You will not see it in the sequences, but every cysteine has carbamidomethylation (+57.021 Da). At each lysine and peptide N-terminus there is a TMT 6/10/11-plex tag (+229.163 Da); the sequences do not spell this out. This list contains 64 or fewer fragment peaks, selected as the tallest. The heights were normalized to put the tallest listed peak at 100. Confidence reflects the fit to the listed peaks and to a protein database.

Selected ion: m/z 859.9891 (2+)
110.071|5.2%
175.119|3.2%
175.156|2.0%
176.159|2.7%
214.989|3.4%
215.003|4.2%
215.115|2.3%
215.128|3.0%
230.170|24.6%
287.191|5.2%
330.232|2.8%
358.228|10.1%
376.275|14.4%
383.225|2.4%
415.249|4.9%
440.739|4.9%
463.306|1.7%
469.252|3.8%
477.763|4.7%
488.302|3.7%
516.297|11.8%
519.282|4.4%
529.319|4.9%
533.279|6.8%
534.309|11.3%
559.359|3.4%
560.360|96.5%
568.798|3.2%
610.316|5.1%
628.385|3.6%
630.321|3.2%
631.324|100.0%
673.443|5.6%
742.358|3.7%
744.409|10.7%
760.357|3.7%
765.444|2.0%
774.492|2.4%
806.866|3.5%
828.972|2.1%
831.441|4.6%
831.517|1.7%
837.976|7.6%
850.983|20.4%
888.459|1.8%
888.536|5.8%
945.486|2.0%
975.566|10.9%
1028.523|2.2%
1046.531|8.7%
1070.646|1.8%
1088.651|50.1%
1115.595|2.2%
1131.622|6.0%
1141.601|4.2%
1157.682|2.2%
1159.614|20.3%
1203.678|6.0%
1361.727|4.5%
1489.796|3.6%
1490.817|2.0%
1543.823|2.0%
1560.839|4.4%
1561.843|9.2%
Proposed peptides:
1) GAGTN[+0.9840]LSGGTIPSK, 99%
Mods: deamidation on N5
Theoretical neutral mass: 1717.9616 Da
Precursor error: +1.2 ppm
Intensity explained: 76%
Cleavages seen: 13 of 13
Taxon: Oceanidesulfovibrio marinus
Neutral mass: 1717.964 Da
Annotation: 631.324 b5 | 560.360 y3 | 1088.651 y9 | 230.170 whole tag | 850.983 parent-H2O 2+ | 1159.614 b11 | 376.275 y1 | 516.297 b4 | 975.566 y8 | 744.409 b6 | 358.228 b2 | 1046.531 b10 | 1131.622 a11 | 1203.678 y10 | 888.536 y7 | 673.443 y4 | 287.191 b1 | 415.249 b3 | 831.441 b7 | 1141.601 b11-H2O | 488.302 a4 | 330.232 a2 | 774.492 y5 | 1028.523 b10-H2O | 945.486 b9 | 888.459 b8 | 1070.646 y9-H2O | 831.517 y6 | 463.306 y2

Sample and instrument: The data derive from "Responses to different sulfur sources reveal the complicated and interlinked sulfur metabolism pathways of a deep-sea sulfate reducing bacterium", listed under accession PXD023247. Sample from Oceanidesulfovibrio marinus. Experimental condition: run type: fraction series; strain: CS1; material: cells. For digestion, trypsin was used. MS2 spectra: HCD, acquired on Q Exactive Plus.